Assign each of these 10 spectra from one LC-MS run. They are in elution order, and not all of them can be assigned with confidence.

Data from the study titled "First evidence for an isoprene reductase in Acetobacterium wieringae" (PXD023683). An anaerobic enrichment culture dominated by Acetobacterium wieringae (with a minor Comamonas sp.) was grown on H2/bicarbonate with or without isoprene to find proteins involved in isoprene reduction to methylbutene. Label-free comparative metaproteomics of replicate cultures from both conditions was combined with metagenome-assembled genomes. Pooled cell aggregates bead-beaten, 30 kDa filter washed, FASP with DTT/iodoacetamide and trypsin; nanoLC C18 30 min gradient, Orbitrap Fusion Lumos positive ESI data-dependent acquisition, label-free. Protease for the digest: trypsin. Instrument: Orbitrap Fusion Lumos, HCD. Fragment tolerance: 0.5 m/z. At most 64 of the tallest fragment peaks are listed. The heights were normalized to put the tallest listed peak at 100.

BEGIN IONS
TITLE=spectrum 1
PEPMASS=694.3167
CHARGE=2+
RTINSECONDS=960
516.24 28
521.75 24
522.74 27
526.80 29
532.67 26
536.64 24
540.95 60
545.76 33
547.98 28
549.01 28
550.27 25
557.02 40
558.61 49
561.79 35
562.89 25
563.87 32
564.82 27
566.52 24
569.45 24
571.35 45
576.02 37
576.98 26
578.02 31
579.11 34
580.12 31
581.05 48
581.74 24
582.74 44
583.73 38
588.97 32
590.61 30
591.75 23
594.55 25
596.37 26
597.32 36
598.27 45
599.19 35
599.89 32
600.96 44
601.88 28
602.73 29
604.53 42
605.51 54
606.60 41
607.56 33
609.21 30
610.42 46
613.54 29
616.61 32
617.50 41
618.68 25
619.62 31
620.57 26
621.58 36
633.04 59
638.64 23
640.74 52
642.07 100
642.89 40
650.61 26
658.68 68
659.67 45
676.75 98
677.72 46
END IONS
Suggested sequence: not identified

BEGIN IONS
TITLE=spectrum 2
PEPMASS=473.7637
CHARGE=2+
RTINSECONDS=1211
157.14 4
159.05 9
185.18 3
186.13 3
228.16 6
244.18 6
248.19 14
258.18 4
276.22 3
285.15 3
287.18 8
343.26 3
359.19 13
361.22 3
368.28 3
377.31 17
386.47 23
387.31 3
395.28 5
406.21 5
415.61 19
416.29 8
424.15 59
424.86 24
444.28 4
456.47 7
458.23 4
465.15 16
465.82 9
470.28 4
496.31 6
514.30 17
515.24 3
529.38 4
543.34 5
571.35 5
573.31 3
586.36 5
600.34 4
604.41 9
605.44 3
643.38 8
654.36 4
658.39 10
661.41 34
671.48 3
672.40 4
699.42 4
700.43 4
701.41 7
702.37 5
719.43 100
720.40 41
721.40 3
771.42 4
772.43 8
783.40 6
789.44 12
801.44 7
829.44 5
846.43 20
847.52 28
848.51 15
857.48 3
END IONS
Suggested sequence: unidentified

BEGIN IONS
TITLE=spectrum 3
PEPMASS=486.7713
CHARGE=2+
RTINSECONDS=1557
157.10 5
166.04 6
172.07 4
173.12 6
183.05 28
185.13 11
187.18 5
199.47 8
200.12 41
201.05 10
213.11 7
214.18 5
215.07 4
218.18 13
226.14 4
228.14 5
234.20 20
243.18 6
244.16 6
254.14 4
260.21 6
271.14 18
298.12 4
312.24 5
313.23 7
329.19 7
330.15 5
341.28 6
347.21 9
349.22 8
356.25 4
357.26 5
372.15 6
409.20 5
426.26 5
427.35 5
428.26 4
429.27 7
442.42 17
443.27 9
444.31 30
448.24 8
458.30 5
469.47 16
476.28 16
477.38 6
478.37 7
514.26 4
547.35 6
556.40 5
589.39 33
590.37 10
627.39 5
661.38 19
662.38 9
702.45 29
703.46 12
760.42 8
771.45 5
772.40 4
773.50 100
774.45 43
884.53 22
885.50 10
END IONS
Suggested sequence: AQAIIEEAK [98%]
Matched intensity: 58% | Backbone bonds with an ion: 6 of 8 | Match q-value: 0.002
Peaks accounted for: 218.18 -> y2, 347.21 -> y3, 476.28 -> y4, 589.39 -> y5, 702.45 -> y6, 773.50 -> y7, 200.12 -> b2, 271.14 -> b3, 329.19 -> y3-H2O, 458.30 -> y4-H2O, 884.53 -> y8-NH3, 442.42 -> y8-H2O²⁺, 183.05 -> b2-NH3, 254.14 -> b3-NH3, 172.07 -> a2, 243.18 -> a3, 356.25 -> a4, 477.38 -> y4+i, 590.37 -> y5+i, 703.46 -> y6+i, 774.45 -> y7+i, 885.50 -> y8-NH3+i

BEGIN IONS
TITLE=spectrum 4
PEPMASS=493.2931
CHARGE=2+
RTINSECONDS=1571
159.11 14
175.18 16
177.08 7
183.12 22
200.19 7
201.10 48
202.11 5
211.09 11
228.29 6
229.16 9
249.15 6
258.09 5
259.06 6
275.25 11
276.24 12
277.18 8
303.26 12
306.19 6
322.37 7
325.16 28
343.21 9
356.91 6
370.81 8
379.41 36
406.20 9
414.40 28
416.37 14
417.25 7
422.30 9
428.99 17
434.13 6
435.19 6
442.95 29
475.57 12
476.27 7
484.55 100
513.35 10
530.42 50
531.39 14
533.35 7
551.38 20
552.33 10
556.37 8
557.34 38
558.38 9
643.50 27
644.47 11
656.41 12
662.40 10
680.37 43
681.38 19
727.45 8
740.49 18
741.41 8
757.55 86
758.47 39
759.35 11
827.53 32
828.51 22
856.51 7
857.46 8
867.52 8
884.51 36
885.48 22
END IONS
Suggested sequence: EVNLNIKR [95%]
Matched intensity: 51% | Backbone bonds with an ion: 7 of 7 | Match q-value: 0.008
Peaks accounted for: 175.18 -> y1, 303.26 -> y2, 416.37 -> y3, 530.42 -> y4, 643.50 -> y5, 322.37 -> y5²⁺, 757.55 -> y6, 379.41 -> y6²⁺, 856.51 -> y7, 428.99 -> y7²⁺, 229.16 -> b2, 343.21 -> b3, 513.35 -> y4-NH3, 740.49 -> y6-NH3, 211.09 -> b2-H2O, 325.16 -> b3-H2O, 201.10 -> a2, 484.55 -> precursor-H2O²⁺, 531.39 -> y4+i, 644.47 -> y5+i, 741.41 -> y6-NH3+i, 758.47 -> y6+i

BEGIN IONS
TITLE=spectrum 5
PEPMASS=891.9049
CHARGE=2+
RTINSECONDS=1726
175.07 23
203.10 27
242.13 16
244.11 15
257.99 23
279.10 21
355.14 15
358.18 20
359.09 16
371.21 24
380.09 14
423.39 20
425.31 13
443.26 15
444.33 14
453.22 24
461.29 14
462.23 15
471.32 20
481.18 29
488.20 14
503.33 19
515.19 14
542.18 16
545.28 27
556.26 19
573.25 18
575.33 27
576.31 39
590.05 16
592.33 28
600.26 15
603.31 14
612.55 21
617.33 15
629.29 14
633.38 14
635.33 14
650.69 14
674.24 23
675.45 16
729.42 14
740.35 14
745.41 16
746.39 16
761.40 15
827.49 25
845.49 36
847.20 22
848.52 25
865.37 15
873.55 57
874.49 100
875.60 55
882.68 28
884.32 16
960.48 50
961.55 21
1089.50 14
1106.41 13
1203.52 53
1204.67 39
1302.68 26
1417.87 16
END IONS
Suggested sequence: unknown

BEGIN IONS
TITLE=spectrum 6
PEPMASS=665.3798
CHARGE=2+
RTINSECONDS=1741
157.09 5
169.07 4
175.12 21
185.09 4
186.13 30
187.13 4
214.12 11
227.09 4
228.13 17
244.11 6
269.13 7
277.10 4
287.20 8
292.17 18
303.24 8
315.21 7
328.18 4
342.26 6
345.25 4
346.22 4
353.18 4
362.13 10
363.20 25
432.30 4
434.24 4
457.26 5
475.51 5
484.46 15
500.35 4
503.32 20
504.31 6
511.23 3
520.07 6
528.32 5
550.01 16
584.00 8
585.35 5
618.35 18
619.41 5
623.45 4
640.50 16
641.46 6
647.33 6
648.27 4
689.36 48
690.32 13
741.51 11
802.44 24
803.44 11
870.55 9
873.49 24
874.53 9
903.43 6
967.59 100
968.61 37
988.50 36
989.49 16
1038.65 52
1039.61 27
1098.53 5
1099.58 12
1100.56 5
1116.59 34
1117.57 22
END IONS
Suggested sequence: YKAPETPVGIVR [98%]
Matched intensity: 41% | Backbone bonds with an ion: 7 of 11 | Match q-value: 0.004
Peaks accounted for: 175.12 -> y1, 640.50 -> y6, 741.51 -> y7, 870.55 -> y8, 967.59 -> y9, 484.46 -> y9²⁺, 1038.65 -> y10, 584.00 -> y11²⁺, 292.17 -> b2, 363.20 -> b3, 157.09 -> y1-H2O, 623.45 -> y6-NH3, 345.25 -> b3-H2O, 432.30 -> a4, 641.46 -> y6+i, 968.61 -> y9+i, 1039.61 -> y10+i

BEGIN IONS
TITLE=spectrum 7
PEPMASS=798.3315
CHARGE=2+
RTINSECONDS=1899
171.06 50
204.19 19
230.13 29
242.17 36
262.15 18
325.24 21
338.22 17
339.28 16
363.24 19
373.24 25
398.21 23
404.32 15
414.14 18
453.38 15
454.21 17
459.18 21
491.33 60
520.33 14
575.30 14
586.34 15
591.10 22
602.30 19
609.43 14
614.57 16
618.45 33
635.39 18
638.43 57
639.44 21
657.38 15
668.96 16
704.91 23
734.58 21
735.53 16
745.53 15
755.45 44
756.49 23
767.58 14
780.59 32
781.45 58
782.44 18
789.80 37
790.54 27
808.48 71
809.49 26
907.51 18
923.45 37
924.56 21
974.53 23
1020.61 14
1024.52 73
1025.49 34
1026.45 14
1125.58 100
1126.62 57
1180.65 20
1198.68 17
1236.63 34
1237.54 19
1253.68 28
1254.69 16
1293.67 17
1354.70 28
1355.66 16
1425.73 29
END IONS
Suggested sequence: unknown

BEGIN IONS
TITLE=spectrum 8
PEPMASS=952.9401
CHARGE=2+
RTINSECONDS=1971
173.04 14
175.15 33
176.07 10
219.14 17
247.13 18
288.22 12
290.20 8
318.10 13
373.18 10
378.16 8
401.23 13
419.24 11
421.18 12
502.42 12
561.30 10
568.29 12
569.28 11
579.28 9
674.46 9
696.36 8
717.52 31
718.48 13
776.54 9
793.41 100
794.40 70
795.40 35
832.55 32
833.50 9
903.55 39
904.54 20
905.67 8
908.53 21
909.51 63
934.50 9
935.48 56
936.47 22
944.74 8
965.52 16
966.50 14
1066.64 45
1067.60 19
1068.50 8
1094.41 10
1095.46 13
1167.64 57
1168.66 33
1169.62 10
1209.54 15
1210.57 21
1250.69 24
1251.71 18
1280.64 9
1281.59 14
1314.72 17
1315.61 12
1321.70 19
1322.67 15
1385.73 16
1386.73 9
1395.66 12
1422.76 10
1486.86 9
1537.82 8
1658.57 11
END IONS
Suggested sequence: no confident match

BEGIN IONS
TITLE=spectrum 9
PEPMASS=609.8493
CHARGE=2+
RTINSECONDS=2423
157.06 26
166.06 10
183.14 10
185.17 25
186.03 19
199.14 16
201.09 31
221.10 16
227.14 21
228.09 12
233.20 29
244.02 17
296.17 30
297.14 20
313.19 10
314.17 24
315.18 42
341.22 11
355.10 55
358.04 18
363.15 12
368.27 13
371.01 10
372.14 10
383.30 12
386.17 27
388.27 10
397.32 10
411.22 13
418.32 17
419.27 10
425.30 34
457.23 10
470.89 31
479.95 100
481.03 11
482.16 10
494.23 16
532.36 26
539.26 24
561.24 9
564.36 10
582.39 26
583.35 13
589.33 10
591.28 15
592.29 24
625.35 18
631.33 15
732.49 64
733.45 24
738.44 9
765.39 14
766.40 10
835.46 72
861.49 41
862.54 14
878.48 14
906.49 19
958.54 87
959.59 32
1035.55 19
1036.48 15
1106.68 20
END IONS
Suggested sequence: LFPETVLLMR [95%]
Matched intensity: 32% | Backbone bonds with an ion: 5 of 9 | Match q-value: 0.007
Peaks accounted for: 532.36 -> y4, 631.33 -> y5, 732.49 -> y6, 861.49 -> y7, 958.54 -> y8, 479.95 -> y8²⁺, 157.06 -> y1-H2O, 233.20 -> a2, 733.45 -> y6+i, 862.54 -> y7+i, 959.59 -> y8+i

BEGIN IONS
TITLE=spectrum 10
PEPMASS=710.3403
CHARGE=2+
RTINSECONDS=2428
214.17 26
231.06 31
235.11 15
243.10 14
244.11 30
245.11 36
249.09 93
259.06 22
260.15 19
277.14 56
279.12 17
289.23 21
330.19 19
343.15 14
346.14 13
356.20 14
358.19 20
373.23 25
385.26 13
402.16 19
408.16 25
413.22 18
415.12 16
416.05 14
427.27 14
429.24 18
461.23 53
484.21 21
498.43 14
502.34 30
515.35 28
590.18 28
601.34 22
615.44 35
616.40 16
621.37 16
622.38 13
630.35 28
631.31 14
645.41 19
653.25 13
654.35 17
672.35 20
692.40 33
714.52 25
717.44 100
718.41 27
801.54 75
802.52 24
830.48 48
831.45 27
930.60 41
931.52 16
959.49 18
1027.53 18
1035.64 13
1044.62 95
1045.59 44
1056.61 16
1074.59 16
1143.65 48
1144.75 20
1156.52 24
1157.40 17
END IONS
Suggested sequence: [-17.0265]-QAYDELSDLINR [99%]
Matched intensity: 26% | Backbone bonds with an ion: 8 of 11 | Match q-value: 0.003
Peaks accounted for: 289.23 -> y2, 402.16 -> y3, 515.35 -> y4, 630.35 -> y5, 717.44 -> y6, 830.48 -> y7, 959.49 -> y8, 1074.59 -> y9, 346.14 -> b3, 461.23 -> b4, 590.18 -> b5, 385.26 -> y3-NH3, 631.31 -> y5+i, 718.41 -> y6+i, 831.45 -> y7+i